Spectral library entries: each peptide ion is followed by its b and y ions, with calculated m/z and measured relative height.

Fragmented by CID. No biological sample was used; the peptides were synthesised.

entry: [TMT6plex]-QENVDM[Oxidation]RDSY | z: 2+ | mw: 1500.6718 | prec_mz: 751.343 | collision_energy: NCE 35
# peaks
(358.229,4) b1+
(487.271,7) b2+
(540.241,1) y4+
(559.777,3) b7++
(601.314,3) b3+
(617.290,27) b8++
(660.806,6) b9++
(687.277,51) y5+
(700.383,6) b4+
(802.304,1) y6+
(815.410,100) b5+
(962.445,1) b6+
(1015.415,4) y8+
(1144.458,2) y9+
END

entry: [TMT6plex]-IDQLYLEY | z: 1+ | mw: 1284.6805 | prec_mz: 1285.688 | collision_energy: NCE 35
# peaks
(458.281,27) b2+
(586.340,26) b3+
(699.424,41) b4+
(862.487,76) b5+
(975.571,69) b6+
(1104.614,100) b7+
END

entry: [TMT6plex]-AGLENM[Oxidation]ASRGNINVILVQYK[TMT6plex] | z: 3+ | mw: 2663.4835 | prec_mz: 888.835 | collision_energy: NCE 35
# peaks
(376.276,100) y1+
(539.339,50) y2+
(667.398,75) y3+
(714.398,25) b5+
(716.940,25) y10++
(730.380,25) b12++
(766.466,75) y4+
(787.401,50) b13++
(823.501,25) y12++
(836.936,75) b14++
(861.434,75) b6+
(893.478,25) b15++
(950.020,75) b16++
(992.634,50) y6+
(999.554,50) b17++
(1033.075,25) y16++
(1063.583,50) b18++
(1145.115,25) b19++
END

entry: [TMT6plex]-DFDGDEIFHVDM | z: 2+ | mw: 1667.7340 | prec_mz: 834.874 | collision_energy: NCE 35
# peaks
(345.197,3) b1+
(492.266,2) b2+
(501.213,15) y4+
(607.292,22) b3+
(648.281,11) y5+
(653.301,100) b9++
(664.314,2) b4+
(702.835,71) b10++
(760.349,61) b11++
(761.365,40) y6+
(779.341,27) b5+
(890.408,6) y7+
(908.383,19) b6+
(1005.435,1) y8+
(1021.468,39) b7+
(1062.456,12) y9+
(1168.536,76) b8+
(1305.595,2) b9+
(1324.551,2) y11+
END

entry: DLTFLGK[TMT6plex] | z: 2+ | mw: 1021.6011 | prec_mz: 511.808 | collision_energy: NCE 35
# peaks
(229.118,3) b2+
(330.166,9) b3+
(347.228,2) y4++
(376.276,11) y1+
(397.752,13) y5++
(433.297,100) y2+
(454.294,2) y6++
(477.234,12) b4+
(546.381,39) y3+
(590.318,66) b5+
(647.340,9) b6+
(693.450,15) y4+
(794.497,3) y5+
END

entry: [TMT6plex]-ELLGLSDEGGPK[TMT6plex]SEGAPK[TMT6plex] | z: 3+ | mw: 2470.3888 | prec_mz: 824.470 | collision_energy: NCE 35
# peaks
(359.213,16) b1+
(376.276,4) y1+
(472.297,25) b2+
(473.328,46) y2+
(544.366,4) y3+
(585.381,24) b3+
(601.387,25) y4+
(636.390,22) y8++
(642.402,17) b4+
(664.901,14) y9++
(693.411,59) y10++
(730.430,7) y5+
(755.486,18) b5+
(757.933,100) y11++
(817.462,9) y6+
(827.974,4) b12++
(842.518,7) b6+
(858.962,26) y13++
(871.490,9) b13++
(915.504,10) y14++
(936.012,23) b14++
(944.015,54) y15++
(957.545,57) b7+
(964.522,13) b15++
(1000.041,66) b16++
(1048.567,4) b17++
(1057.099,31) y17++
(1086.588,18) b8+
(1143.609,5) b9+
(1174.720,1) y7+
(1200.631,9) b10+
(1271.772,2) y8+
(1385.815,2) y10+
(1514.858,1) y11+
(1716.917,1) y13+
(1999.075,2) b16+
END

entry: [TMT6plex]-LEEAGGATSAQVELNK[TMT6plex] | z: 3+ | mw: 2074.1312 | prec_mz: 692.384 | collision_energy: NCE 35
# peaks
(343.254,2) b1+
(376.276,29) y1+
(416.260,3) y5++
(472.297,6) b2+
(480.290,11) y6++
(490.319,55) y2+
(515.808,14) y7++
(559.324,11) y8++
(601.339,9) b3+
(603.403,26) y3+
(609.848,1) y9++
(645.367,5) y10++
(672.377,100) b4+
(673.878,30) y11++
(702.388,3) y12++
(729.398,6) b5+
(732.445,43) y4+
(737.907,11) y13++
(786.419,6) b6+
(802.428,1) y14++
(831.514,11) y5+
(857.457,13) b7+
(866.949,1) y15++
(958.504,14) b8+
(959.572,44) y6+
(1030.609,1) y7+
(1045.536,5) b9+
(1116.573,9) b10+
(1117.641,7) y8+
(1244.632,8) b11+
(1343.700,2) b12+
END

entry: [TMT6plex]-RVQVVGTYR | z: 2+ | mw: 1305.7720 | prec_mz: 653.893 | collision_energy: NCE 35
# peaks
(248.629,9) y4++
(298.164,1) y5++
(338.182,9) y2+
(347.698,2) y6++
(356.737,5) b4++
(386.271,30) b1+
(406.271,11) b5++
(434.782,9) b6++
(439.230,4) y3+
(461.261,6) y8++
(485.340,32) b2+
(496.251,15) y4+
(566.837,66) b8++
(595.320,31) y5+
(613.398,29) b3+
(694.388,6) y6+
(712.467,14) b4+
(811.535,20) b5+
(822.447,28) y7+
(868.557,11) b6+
(921.515,100) y8+
(969.604,20) b7+
(1132.668,79) b8+
END

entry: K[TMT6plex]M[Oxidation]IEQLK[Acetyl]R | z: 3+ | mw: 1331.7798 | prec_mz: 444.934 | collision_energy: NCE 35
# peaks
(173.116,1) y2++
(175.119,20) y1+
(229.658,2) y3++
(253.154,18) b2++
(293.687,9) y4++
(309.696,37) b3++
(345.224,34) y2+
(374.217,79) b4++
(414.751,39) y6++
(438.247,51) b5++
(458.309,34) y3+
(488.268,57) y7++
(494.789,38) b6++
(505.301,89) b2+
(579.841,52) b7++
(586.367,100) y4+
(618.385,25) b3+
(715.410,26) y5+
(747.427,5) b4+
(828.494,13) y6+
END

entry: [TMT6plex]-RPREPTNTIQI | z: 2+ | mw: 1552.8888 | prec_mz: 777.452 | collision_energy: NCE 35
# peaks
(260.160,1) y2+
(386.271,21) b1+
(474.292,2) y4+
(483.324,4) b2+
(540.809,7) b7++
(591.333,5) b8++
(639.425,50) b3+
(647.875,25) b9++
(689.383,12) y6+
(711.904,100) b10++
(786.436,5) y7+
(915.478,2) y8+
(1168.632,45) y10+
(1294.743,2) b9+
END